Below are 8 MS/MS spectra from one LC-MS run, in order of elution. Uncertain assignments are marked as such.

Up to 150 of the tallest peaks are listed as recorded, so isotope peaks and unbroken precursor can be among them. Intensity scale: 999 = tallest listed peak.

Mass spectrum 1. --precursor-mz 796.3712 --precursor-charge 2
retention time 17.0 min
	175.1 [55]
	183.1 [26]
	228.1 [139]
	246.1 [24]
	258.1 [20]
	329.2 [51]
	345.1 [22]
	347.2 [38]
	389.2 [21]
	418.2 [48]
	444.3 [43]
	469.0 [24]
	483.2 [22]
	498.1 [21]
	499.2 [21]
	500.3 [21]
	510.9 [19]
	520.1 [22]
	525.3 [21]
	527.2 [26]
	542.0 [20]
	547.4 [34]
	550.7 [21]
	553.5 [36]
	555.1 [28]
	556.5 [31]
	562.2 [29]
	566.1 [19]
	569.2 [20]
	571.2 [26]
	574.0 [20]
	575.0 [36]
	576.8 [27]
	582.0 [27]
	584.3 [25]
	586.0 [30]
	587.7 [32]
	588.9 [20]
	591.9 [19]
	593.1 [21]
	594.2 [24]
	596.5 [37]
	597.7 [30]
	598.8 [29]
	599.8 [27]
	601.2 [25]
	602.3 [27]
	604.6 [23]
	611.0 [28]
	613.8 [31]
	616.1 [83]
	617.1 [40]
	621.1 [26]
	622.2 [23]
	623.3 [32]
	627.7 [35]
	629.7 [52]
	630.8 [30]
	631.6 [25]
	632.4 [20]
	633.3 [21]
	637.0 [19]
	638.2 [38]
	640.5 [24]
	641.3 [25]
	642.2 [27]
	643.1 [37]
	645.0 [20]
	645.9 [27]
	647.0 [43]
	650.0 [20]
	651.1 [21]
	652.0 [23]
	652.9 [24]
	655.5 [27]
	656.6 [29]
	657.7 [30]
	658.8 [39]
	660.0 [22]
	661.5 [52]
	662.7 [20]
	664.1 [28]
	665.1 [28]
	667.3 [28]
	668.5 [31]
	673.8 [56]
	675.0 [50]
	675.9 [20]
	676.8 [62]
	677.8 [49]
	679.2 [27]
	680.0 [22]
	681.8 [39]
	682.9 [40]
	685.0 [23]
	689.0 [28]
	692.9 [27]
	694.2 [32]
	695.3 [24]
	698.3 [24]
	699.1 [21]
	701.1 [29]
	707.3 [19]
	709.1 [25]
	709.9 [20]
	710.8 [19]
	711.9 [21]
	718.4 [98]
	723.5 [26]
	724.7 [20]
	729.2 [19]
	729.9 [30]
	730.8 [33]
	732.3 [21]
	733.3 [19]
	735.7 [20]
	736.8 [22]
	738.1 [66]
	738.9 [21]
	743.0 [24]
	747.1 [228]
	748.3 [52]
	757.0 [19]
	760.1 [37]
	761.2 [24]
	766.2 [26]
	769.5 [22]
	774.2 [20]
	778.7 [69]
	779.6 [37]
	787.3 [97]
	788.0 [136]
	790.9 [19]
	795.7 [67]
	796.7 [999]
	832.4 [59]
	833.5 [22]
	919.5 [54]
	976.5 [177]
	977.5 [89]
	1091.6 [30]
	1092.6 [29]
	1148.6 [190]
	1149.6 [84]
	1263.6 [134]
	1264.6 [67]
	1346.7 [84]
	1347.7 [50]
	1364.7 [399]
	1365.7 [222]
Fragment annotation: none
Proposed peptides: no peptide assigned

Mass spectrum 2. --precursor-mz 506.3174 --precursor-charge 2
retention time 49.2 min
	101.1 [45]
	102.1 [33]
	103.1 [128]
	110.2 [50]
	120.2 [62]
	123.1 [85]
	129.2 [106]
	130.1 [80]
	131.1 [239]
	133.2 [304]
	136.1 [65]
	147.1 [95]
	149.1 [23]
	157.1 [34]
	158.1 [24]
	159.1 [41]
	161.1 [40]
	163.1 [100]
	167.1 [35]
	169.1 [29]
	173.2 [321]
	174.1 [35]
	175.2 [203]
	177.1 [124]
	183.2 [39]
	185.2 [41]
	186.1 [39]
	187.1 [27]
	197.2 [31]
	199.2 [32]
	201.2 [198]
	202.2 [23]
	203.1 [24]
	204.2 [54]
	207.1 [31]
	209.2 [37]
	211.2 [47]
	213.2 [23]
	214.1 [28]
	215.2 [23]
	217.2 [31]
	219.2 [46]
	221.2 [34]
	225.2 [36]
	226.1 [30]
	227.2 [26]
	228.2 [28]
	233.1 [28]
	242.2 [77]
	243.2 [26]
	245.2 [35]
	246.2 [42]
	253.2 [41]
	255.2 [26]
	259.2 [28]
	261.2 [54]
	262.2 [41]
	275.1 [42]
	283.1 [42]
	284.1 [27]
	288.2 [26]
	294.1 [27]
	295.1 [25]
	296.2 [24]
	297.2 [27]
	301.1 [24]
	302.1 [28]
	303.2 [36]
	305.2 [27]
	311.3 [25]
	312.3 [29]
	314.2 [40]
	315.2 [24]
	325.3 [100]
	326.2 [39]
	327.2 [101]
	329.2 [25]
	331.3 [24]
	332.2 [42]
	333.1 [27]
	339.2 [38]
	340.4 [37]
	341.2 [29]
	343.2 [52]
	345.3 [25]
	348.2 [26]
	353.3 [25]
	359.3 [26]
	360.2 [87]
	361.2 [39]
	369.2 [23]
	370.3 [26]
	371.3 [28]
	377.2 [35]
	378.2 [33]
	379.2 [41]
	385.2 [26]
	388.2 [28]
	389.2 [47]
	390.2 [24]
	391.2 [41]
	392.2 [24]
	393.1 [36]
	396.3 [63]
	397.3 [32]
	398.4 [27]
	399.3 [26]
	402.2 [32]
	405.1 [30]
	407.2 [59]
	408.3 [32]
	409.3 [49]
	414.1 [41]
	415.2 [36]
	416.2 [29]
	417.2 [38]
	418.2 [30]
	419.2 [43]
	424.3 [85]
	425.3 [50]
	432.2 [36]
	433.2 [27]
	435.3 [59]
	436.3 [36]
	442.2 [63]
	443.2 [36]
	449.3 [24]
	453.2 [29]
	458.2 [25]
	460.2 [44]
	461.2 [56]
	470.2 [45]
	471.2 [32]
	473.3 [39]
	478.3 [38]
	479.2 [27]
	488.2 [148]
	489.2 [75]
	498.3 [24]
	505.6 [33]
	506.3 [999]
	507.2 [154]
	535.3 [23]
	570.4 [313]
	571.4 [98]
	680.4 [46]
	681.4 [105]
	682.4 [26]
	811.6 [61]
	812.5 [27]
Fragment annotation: none
Proposed peptides: none found

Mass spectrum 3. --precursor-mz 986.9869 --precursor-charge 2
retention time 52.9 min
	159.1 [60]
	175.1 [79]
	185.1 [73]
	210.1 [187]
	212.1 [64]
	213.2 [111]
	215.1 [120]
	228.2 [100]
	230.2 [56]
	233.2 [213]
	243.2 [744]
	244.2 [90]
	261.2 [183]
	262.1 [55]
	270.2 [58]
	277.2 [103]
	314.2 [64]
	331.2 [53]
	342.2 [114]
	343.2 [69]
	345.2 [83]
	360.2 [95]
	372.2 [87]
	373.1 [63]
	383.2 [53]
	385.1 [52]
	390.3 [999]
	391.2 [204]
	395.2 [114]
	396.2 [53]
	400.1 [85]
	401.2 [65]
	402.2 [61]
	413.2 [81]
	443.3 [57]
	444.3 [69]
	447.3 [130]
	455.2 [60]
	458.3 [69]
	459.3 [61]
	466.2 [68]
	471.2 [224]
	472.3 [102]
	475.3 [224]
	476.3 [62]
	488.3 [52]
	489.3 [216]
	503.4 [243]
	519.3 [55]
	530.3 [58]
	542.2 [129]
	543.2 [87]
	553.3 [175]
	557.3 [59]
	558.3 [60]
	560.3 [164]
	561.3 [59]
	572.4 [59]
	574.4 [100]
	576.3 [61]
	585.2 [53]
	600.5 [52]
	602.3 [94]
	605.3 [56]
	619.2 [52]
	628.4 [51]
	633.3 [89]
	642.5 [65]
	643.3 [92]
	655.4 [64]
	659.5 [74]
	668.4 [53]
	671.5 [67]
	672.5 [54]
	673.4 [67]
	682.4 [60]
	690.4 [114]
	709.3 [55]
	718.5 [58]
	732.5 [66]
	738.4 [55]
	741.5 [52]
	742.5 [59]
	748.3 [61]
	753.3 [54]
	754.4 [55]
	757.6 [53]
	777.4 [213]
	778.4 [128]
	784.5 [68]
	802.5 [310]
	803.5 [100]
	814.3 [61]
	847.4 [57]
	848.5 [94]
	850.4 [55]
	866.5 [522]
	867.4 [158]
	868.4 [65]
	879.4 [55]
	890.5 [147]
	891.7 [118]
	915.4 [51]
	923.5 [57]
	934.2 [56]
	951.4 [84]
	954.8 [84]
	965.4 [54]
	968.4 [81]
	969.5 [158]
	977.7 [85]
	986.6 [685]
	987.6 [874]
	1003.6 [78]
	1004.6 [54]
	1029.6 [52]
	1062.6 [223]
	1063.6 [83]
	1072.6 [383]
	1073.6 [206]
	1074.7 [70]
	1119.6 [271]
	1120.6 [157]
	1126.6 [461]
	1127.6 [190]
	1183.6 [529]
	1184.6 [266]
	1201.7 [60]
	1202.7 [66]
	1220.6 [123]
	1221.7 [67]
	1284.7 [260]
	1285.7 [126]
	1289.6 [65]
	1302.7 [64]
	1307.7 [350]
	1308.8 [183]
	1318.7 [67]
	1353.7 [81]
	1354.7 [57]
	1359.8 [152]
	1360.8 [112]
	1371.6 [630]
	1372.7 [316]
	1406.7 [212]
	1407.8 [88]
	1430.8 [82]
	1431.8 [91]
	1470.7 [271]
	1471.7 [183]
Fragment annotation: none
Proposed peptides: unassigned

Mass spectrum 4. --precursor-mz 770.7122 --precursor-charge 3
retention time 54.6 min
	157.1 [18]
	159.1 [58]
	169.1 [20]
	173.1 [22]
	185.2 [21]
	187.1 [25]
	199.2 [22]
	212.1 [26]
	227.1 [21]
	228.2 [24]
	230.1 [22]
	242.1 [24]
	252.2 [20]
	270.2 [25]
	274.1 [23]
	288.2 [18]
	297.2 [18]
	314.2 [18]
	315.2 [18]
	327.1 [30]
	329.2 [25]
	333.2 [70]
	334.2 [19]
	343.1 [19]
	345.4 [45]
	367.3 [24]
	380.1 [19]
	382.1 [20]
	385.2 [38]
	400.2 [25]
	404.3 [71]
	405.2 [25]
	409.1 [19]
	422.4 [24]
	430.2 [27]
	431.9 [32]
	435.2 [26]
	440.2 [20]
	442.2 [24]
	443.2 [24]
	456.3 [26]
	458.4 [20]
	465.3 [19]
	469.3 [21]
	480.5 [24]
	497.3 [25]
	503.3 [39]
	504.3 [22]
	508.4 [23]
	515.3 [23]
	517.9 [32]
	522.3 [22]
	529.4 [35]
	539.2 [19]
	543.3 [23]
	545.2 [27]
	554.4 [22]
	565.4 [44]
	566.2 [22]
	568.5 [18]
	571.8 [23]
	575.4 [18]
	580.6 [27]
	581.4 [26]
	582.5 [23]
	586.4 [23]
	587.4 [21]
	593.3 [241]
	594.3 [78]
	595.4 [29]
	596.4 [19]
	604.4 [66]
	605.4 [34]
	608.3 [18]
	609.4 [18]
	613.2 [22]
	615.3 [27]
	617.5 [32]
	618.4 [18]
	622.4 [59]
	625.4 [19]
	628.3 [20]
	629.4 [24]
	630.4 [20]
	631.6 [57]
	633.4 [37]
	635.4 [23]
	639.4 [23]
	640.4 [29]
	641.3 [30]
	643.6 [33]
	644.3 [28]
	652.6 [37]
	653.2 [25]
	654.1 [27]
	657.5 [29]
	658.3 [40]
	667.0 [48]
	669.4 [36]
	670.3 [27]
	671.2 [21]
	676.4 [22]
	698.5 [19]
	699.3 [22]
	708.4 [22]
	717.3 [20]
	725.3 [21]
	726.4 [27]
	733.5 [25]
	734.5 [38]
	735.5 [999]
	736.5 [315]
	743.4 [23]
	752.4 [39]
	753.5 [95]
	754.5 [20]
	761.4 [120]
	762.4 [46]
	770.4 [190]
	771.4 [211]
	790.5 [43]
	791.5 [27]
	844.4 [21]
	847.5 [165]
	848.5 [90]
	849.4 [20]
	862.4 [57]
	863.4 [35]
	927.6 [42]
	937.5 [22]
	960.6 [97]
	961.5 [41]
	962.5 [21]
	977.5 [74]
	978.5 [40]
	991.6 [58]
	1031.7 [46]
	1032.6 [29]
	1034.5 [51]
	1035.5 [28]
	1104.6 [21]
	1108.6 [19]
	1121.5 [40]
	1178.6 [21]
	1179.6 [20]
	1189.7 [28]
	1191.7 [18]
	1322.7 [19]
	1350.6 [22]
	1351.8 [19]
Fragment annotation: none
Proposed peptides: unidentified

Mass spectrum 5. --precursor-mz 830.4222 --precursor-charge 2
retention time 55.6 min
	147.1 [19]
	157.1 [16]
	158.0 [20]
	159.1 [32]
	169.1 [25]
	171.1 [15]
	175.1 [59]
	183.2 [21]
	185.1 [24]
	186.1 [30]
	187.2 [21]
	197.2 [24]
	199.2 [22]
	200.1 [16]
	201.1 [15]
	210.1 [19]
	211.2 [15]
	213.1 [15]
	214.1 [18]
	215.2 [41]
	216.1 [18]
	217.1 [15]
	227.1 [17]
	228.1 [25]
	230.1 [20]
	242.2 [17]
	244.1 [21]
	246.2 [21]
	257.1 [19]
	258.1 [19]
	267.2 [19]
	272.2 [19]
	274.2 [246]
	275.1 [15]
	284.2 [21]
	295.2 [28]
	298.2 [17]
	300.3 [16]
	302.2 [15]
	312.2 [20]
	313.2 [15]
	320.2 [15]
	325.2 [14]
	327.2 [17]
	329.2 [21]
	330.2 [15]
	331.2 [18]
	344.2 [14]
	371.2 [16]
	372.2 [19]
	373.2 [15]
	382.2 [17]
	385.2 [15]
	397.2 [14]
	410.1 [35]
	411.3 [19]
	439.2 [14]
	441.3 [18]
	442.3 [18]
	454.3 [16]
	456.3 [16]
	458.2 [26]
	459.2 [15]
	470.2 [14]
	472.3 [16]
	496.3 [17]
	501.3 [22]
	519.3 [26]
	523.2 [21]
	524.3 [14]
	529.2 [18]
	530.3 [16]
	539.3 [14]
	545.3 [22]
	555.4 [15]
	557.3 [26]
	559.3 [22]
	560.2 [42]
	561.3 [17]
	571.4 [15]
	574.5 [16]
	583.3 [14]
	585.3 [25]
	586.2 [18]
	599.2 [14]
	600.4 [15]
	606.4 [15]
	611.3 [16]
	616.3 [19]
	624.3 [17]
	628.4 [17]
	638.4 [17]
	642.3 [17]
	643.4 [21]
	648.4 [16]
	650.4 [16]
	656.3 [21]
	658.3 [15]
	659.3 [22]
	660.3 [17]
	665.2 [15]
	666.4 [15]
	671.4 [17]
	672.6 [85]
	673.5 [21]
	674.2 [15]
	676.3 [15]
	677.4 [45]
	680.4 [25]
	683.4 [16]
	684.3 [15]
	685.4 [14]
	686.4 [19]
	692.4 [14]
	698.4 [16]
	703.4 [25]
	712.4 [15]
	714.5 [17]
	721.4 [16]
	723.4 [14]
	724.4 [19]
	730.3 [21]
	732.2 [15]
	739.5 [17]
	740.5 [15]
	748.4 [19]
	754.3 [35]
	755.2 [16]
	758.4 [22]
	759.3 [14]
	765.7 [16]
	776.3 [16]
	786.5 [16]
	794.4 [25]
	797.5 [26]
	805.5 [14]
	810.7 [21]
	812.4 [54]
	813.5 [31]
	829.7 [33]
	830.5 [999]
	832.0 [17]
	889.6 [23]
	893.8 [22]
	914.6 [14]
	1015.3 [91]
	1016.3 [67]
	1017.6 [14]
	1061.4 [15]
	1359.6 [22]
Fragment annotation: none
Proposed peptides: unknown

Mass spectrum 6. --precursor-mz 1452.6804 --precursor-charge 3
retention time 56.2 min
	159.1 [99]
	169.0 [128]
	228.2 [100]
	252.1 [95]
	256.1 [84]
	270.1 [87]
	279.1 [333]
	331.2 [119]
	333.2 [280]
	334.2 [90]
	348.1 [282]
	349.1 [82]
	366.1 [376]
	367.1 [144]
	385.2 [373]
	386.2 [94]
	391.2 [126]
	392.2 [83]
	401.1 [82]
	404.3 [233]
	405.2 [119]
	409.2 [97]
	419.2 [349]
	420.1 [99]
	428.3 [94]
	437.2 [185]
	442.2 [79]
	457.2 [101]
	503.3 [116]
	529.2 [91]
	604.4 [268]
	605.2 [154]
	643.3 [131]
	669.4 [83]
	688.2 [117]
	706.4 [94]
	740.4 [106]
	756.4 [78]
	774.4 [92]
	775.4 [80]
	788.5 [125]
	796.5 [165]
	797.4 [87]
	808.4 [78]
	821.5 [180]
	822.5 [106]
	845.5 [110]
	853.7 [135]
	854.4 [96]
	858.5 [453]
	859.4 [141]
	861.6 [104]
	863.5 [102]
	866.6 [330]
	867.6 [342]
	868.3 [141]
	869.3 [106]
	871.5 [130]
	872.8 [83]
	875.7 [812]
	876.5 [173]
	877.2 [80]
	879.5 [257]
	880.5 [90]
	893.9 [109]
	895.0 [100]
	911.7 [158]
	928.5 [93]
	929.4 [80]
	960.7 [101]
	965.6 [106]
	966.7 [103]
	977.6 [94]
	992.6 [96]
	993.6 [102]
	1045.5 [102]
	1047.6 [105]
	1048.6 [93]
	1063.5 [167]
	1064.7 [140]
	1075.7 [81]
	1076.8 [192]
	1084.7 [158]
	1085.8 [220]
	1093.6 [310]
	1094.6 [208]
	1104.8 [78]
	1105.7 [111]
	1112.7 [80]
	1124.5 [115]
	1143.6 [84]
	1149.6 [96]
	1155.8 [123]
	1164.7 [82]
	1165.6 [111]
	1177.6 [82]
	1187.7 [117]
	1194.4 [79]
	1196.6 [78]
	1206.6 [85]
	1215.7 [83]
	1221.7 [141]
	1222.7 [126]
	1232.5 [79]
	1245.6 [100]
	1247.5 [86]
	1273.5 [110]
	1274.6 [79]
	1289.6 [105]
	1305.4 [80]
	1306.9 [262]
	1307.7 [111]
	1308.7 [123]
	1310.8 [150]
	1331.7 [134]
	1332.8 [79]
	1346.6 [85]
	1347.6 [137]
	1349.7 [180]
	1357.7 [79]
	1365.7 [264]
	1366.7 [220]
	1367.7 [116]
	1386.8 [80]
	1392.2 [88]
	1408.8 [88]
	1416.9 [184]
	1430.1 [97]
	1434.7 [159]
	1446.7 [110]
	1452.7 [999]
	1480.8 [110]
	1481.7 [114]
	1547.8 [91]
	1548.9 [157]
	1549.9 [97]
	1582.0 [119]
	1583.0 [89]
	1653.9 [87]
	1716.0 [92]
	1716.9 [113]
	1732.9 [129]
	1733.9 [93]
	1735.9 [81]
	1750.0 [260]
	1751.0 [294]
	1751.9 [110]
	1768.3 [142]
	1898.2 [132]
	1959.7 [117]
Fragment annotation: none
Proposed peptides: unidentified

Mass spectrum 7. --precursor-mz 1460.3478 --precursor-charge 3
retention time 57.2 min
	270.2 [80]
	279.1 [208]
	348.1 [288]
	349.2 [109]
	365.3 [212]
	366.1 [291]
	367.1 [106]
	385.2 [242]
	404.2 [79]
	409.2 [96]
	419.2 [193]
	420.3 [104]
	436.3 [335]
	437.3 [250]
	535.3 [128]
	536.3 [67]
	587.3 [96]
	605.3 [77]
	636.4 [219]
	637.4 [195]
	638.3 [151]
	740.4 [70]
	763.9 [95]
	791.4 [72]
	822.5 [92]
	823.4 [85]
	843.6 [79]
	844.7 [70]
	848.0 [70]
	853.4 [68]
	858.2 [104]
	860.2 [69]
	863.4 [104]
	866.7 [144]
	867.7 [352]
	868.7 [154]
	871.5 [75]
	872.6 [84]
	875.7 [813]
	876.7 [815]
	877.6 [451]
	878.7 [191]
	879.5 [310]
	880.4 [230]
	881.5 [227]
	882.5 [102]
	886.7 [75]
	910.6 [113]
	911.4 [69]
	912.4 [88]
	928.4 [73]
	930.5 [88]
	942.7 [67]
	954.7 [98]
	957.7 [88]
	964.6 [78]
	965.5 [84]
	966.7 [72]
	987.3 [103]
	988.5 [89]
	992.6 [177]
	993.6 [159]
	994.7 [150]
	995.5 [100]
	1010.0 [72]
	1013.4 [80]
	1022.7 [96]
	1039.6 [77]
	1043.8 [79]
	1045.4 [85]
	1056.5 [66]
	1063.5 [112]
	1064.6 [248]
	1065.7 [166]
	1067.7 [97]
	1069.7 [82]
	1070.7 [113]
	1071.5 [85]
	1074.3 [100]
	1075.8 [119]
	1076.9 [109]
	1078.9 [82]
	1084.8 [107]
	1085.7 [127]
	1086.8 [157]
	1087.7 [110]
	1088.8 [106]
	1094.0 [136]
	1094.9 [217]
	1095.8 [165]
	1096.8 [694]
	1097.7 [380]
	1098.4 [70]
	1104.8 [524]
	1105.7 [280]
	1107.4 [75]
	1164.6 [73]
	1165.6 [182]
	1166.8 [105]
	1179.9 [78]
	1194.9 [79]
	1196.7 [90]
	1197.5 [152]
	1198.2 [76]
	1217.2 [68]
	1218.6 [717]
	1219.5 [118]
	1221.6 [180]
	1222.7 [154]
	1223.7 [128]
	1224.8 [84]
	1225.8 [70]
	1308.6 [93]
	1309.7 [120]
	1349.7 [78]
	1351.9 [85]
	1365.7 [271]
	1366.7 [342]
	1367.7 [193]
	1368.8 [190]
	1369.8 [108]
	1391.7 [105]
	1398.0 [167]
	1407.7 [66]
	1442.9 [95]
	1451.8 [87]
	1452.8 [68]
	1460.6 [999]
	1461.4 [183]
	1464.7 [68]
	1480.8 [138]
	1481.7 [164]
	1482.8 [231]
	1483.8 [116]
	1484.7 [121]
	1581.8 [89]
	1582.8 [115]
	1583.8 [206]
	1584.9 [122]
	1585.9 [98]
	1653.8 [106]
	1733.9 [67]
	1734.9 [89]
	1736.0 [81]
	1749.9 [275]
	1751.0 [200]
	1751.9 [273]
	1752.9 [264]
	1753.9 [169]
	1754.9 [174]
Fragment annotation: none
Proposed peptides: unassigned

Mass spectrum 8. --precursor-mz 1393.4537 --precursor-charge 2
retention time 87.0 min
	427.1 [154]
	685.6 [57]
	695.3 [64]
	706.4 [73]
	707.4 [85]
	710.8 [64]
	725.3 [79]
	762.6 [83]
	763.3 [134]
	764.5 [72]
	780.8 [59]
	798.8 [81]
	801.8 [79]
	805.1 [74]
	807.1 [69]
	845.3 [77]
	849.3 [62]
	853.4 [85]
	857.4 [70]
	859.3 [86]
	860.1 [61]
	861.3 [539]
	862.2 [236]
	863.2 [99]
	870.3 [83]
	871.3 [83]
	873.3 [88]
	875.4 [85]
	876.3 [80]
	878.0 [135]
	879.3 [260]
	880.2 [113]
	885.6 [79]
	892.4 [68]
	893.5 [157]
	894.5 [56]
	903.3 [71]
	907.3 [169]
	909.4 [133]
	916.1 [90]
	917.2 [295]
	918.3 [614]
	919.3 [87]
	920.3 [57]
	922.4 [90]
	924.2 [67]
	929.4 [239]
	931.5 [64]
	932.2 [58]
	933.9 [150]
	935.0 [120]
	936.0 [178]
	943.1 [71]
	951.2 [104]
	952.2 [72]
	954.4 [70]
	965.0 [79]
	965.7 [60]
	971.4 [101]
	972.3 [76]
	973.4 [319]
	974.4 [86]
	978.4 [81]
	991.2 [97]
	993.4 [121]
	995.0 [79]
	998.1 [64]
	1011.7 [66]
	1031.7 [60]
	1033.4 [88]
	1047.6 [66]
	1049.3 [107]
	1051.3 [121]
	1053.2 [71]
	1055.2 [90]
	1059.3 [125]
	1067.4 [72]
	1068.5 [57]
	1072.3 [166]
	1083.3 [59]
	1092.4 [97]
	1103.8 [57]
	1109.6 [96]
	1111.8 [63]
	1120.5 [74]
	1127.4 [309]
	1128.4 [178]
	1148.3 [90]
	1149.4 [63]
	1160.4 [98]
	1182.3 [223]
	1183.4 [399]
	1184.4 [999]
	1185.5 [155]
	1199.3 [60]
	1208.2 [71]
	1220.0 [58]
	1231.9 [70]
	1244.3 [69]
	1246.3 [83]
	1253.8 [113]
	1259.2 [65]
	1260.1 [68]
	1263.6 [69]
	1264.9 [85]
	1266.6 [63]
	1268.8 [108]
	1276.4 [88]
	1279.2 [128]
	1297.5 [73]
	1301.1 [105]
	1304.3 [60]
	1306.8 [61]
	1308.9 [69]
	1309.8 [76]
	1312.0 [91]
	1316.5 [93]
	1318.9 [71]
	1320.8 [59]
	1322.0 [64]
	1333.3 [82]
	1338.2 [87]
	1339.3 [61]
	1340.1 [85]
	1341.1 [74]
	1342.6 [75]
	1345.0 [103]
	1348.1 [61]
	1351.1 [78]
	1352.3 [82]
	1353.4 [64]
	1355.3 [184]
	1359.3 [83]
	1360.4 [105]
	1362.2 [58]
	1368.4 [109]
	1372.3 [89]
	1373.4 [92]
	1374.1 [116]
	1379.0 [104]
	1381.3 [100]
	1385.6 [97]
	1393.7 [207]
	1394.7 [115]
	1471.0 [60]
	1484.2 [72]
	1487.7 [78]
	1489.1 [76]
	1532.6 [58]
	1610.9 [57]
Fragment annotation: none
Proposed peptides: none found

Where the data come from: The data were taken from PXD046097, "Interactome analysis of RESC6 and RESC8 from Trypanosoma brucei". The analysed material came from Trypanosoma brucei. The sample: strain: procyclic form 29-13; material: mitochondrial extract; extract: streptavidin pulldown of biotinylated proteins; genotype: RESC6-TurboID, RESC14 RNAi. The proteins had been digested by trypsin. Fragmentation by HCD; spectra measured on Orbitrap Fusion Lumos. MS2 resolution: low (0.5 m/z tolerance).